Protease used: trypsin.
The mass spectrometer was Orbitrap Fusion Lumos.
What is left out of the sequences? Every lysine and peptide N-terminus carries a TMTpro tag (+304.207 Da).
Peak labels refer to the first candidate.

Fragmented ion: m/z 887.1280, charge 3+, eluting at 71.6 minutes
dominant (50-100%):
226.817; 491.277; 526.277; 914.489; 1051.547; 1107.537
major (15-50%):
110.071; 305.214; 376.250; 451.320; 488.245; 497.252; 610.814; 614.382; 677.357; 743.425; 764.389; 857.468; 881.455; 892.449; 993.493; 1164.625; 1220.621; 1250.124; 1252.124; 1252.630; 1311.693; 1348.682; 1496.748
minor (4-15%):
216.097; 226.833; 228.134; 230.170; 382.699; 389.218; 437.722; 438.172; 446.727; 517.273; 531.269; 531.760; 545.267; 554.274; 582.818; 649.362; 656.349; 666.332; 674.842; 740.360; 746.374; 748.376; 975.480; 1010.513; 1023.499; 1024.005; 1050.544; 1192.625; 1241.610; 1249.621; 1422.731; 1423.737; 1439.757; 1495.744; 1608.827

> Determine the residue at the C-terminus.
The residue is lysine (K).

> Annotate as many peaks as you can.
- y1 +K, 451.320
- y2 +Y, 614.382
- y3 +E, 743.425
- y4 +N, 857.468
- y5 +G, 914.489
- y6 +H, 1051.547
- y6(2+), 526.277
- y7 +L, 1164.625
- y7(2+), 582.818
- y8 +F, 1311.693
- y8(2+), 656.349
- y9 +Q, 1439.757
- b1 +A, 376.250
- b2 +D, 491.277
- b3 +W, 677.357
- b4 +S, 764.389
- b5 +Q, 892.449
- b6 +T, 993.493
- b7 +N, 1107.537
- b8 +I, 1220.621
- b9 +Q, 1348.682
- b10 +F, 1495.744
- b11 +L, 1608.827
- b15(2+), 1023.499
- y6-18(2+), 517.273
- y9-17, 1422.731
- b4-18, 746.374
- b6-18, 975.480
- a3, 649.362
- a8, 1192.625
- precursor-17(3+), 881.455
- int SQ, 216.097
- int NI, 228.134
- int IQF, 389.218
- int HGNE, 438.172
- Imm-H, 110.071
- intact tag, 305.214
- b15(2+) M+1, 1024.005
- y9-17 M+1, 1423.737
- b10 M+1, 1496.748

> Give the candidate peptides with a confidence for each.
#1 ADWSQTNIQFLHGNEYK (99%)

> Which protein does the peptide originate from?
Putative membrane protein (Bd3258, Q6MIA8), residues 32 to 48.